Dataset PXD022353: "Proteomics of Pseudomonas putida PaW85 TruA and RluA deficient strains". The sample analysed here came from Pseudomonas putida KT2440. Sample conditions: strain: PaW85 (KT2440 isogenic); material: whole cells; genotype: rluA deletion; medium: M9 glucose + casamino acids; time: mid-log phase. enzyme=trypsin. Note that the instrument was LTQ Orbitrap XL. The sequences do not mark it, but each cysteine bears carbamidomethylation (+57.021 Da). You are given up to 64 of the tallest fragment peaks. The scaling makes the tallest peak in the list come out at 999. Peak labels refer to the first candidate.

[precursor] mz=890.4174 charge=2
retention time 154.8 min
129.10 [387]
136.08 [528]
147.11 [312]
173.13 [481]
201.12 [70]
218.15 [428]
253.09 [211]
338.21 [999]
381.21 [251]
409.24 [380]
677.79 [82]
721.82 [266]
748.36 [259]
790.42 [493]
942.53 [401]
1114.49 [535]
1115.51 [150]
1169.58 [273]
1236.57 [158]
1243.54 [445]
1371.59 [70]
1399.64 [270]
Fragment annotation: 147.11 = y1; 218.15 = y2; 381.21 = y3; 748.36 = y6; 1114.49 = y10; 1243.54 = y11; 1371.59 = y12; 721.82 = y13++; 338.21 = b3; 409.24 = b4; 1236.57 = b12; 1399.64 = b13; 129.10 = y1-H2O; 201.12 = y2-NH3; 677.79 = y12-NH3++; 253.09 = int HD; 136.08 = imm. Y
Proposed sequence: [-17.0265]-QLLAQEGGHDGFYYAK (confident, 99%)
Mods: cyclisation to pyroglutamate on the N-terminus | Elemental formula: C82H114N20O25 | Theoretical neutral mass: 1778.8264 Da | Mass error: -3.5 ppm | Taxon: Pseudomonas putida | Measured neutral mass: 1778.820 Da